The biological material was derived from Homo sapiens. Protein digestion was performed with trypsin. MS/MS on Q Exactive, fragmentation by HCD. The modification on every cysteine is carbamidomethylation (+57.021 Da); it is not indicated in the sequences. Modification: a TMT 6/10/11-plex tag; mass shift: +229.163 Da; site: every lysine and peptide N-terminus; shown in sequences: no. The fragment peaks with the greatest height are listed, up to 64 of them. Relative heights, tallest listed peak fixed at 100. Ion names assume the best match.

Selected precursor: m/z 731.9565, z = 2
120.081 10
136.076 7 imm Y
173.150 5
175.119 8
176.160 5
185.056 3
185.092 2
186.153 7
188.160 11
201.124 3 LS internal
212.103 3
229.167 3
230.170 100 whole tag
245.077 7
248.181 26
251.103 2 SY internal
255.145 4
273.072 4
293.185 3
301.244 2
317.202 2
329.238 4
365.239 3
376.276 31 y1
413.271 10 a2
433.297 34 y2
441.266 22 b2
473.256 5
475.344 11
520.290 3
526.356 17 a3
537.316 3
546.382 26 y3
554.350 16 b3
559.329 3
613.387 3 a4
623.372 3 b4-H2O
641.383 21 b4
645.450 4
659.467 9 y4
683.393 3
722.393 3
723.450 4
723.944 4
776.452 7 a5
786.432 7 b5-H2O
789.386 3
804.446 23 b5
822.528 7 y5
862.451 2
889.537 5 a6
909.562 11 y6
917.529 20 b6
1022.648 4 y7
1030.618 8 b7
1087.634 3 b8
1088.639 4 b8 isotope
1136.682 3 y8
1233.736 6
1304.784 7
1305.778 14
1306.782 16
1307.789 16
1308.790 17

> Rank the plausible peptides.
1. PNLSYIIGK [0.99]

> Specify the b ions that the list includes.
b2, b3, b4, b5, b6, b7 and b8.

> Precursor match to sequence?
From the calculated m/z, 731.9553, an error of +1.6 ppm follows.